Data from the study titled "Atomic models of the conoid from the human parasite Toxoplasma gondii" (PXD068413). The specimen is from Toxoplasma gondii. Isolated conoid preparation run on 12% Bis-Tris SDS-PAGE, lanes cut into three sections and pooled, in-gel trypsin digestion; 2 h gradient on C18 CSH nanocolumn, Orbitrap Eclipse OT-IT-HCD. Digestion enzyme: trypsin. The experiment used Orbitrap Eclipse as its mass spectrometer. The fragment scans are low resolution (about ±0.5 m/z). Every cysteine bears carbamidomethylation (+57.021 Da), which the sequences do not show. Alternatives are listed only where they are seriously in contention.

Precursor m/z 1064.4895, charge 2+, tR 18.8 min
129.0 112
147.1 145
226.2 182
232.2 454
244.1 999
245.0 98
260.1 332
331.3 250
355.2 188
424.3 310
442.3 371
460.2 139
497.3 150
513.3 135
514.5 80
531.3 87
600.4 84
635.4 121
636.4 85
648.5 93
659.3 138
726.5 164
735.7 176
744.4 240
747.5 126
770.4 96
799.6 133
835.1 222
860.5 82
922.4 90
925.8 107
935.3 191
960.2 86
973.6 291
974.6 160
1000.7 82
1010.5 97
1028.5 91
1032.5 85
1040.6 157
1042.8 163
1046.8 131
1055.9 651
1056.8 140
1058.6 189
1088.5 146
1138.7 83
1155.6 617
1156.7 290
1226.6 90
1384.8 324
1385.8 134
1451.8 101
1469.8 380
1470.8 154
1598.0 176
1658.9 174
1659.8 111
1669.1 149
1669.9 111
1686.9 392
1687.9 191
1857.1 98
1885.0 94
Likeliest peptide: CVAEAGAPAGRN[Deamidated]NDGSSAPTPK, 0.90; or CVAEAGAPAGRNN[Deamidated]DGSSAPTPK, 0.05
The doubt is over which residue is modified.
Modified residues: deamidation on N12; Formula: C85H138N28O34S; Theoretical neutral mass: 2126.9651 Da; Error: -0.3 ppm; Share of listed intensity explained: 78%; Bond coverage: 13 of 21; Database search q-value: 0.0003; Precursor neutral mass: 2126.964 Da
Explained peaks, taking the likeliest candidate:
- y_1, 147.1
- y_2-H2O, 226.2
- a_2, 232.2
- y_2, 244.1
- b_2, 260.1
- b_3, 331.3
- y_4-H2O, 424.3
- y_4, 442.3
- b_4, 460.2
- b_5-H2O or y_5, 513.3
- b_5, 531.3
- y_6, 600.4
- b_13 2+, 635.4
- b_7, 659.3
- y_8-H2O or y_15-H2O 2+, 726.5
- y_15 2+, 735.7
- y_8, 744.4
- a_9 or y_17 2+, 799.6
- y_18 2+ or b_18-H2O 2+, 835.1
- y_20 2+, 935.3
- y_10, 973.6
- y_10 iso1, 974.6
- b_11, 1040.6
- parent-H2O 2+, 1055.9
- y_11, 1088.5
- b_12-NH3, 1138.7
- b_12, 1155.6
- b_12 iso1, 1156.7
- y_12-H2O, 1226.6
- b_14, 1384.8
- b_14 iso1, 1385.8
- y_15-H2O, 1451.8
- y_15, 1469.8
- y_15 iso1, 1470.8
- y_17, 1598.0
- y_18, 1669.1
- y_18 iso1, 1669.9
- b_18, 1686.9
- b_18 iso1, 1687.9
- b_20, 1885.0